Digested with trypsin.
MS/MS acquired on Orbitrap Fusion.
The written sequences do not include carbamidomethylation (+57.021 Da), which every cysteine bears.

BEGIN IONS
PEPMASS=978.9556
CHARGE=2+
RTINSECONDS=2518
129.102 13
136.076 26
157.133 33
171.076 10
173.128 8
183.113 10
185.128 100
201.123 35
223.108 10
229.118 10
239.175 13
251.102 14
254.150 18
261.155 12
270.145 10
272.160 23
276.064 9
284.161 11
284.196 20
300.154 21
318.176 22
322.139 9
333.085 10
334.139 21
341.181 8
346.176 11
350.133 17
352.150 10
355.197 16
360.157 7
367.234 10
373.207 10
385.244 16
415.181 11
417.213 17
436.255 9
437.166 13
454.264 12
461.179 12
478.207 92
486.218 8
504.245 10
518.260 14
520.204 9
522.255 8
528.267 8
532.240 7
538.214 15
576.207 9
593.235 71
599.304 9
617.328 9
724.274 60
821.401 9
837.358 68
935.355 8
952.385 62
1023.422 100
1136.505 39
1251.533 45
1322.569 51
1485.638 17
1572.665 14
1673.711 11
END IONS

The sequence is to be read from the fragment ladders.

The precursor appears at m/z 978.9556 with charge 2+; its neutral mass is 1955.897 Da.

y ladder (C-terminus first), start = water + proton (19.018):
y2 261.155: +242.137 = a mass that would fit E + L/I, or K + N
y3 318.176: +57.021 = G
y4 478.207: +160.031 = C(+57.02)
y5 593.235: +115.028 = D
y6 724.274: +131.039 = M
y7 837.358: +113.084 = L/I
y8 952.385: +115.027 = D
y9 1023.422: +71.037 = A
y10 1136.505: +113.083 = L/I
y11 1251.533: +115.028 = D
y12 1322.569: +71.036 = A
y13 1485.638: +163.069 = Y
y14 1572.665: +87.027 = S
y15 1673.711: +101.046 = T
The whole peptide (MH+) lies 283.19 above the last y ion, matching residues not identified by this step

We read the b series from the N-terminus, starting from a proton (1.007):
b2 185.128: +184.121 = a mass that would fit A + L/I
b3 284.196: +99.068 = V
b4 385.244: +101.048 = T
b ion 821.401: +436.157 = residues not identified by this step

From these steps alone: [gap 184.121]VTSYADLADLMDCG[gap 242.137]. L stands for leucine or isoleucine, which have the same mass.

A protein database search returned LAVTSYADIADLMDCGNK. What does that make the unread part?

184.121: LA, 184.121 by calculation
242.137: NK, 242.138 by calculation
The whole peptide comes to 1955.897 Da, against 1955.897 measured.

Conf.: secure, 99%
Annotated peaks: y9 at 1023.422, b2 at 185.128, y4 at 478.207, y5 at 593.235, y7 at 837.358, y8 at 952.385, y6 at 724.274, y12 at 1322.569, y11 at 1251.533, y10 at 1136.505, VT internal at 201.123, a2 at 157.133, immonium Y at 136.076, AVT internal at 272.160, y3 at 318.176, ADI internal at 300.154, TSY-18 internal at 334.139, b3 at 284.196, AVT-18 internal at 254.150, YAD internal at 350.133, y13 at 1485.638, b4 at 385.244, y14 at 1572.665, SY internal at 251.102, SYAD internal at 437.166, y1-18 at 129.102, y4-17 at 461.179, b5-18 at 454.264, y2 at 261.155, DIAD internal at 415.181, y15 at 1673.711, DCG internal at 333.085, b4-18 at 367.234, TSY internal at 352.150, VT-18 internal at 183.113, DI internal at 229.118, SY-28 internal at 223.108, b8 at 821.401, SYA internal at 322.139, DC internal at 276.064, y5-17 at 576.207, b6-18 at 617.328, VT-28 internal at 173.128, y8-17 at 935.355, DLM internal at 360.157